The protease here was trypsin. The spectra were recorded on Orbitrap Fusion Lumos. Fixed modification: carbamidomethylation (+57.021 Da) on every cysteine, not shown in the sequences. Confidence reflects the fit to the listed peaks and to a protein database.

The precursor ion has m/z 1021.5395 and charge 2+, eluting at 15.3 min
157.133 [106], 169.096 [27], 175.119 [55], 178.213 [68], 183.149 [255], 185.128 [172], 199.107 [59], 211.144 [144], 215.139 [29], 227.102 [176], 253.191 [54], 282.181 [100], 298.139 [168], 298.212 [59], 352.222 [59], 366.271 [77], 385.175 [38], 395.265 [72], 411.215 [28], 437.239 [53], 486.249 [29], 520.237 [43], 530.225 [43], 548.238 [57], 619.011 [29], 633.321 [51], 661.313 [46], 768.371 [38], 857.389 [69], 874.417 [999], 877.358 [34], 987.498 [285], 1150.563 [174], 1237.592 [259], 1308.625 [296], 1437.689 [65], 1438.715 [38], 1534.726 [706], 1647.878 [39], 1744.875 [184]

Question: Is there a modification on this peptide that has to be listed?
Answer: No, nothing to report.

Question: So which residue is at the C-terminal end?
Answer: Arginine [R].

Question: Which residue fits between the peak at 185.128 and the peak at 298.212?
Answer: The interval measures 113.084 and matches leucine or isoleucine (L/I), residue mass 113.084.

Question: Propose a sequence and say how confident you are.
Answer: ALLPLPEASYLPSCQLNR (very strong)

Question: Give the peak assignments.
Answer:
| m/z | ion |
|---|---|
| 175.119 | y(1) |
| 874.417 | y(7) |
| 987.498 | y(8) |
| 1150.563 | y(9) |
| 1237.592 | y(10) |
| 1308.625 | y(11) |
| 1437.689 | y(12) |
| 1534.726 | y(13) |
| 1744.875 | y(15) |
| 185.128 | b(2) |
| 298.212 | b(3) |
| 395.265 | b(4) |
| 857.389 | y(7)-NH3 |
| 157.133 | a(2) |
| 183.149 | internal-LP-CO |
| 199.107 | internal-PE-CO |
| 211.144 | internal-LP |
| 227.102 | internal-PE |
| 298.139 | internal-PEA |
| 437.239 | internal-PLPE |
| 661.313 | internal-PEASYL |

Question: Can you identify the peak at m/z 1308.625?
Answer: At m/z 1308.625 the ion is y(11), which denotes the last 11 residues (ASYLPSCQLNR), charge 1+.

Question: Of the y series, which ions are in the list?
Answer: y1, y7, y8, y9, y10, y11, y12, y13 and y15.

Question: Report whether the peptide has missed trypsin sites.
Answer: No.